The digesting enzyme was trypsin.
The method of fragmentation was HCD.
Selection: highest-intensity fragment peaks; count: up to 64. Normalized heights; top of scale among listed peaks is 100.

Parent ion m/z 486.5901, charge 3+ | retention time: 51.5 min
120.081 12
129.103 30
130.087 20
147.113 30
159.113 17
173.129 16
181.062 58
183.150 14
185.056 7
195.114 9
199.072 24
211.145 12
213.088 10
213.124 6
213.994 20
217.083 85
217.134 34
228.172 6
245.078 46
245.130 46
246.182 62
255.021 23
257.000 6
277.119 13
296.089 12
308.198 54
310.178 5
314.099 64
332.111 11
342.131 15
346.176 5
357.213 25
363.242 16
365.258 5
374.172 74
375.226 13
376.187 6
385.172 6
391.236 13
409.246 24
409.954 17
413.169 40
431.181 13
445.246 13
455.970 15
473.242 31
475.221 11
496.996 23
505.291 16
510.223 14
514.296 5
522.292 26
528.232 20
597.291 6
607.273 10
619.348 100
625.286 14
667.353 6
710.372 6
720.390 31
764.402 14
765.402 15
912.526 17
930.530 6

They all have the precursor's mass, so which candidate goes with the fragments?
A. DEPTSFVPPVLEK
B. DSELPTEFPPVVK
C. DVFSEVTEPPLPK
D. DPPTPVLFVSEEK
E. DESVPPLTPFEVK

DESVPPLTPFEVK, labeled E. Compare the matched b and y ions: 3 for A, 4 for B, 2 for C, 3 for D and 14 for E.

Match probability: 99%
Matched peaks: {"120.081": "imm(F)", "129.103": "y1-H2O+", "130.087": "y1-NH3+", "147.113": "y1+", "183.150": "internal PL-CO", "195.114": "internal PP", "211.145": "internal PL", "217.083": "a2+", "217.134": "internal PF-CO", "228.172": "y2-H2O+", "245.078": "b2+", "245.130": "internal PF", "246.182": "y2+", "277.119": "internal FE", "308.198": "internal PPL", "310.178": "y5++", "314.099": "b3-H2O+", "332.111": "b3+", "346.176": "internal TPF", "357.213": "y3-H2O+", "374.172": "internal PFE", "375.226": "y3+", "376.187": "internal FEV", "409.246": "internal PPLT", "413.169": "b4-H2O+", "431.181": "b4+", "473.242": "internal PFEV", "475.221": "internal TPFE", "505.291": "y9-H2O++", "510.223": "b5-H2O+", "514.296": "y9++", "522.292": "y4+", "528.232": "b5+", "597.291": "a6+", "607.273": "b6-H2O+", "619.348": "y5+", "625.286": "b6+", "720.390": "y6+", "912.526": "y8-H2O+", "930.530": "y8+"}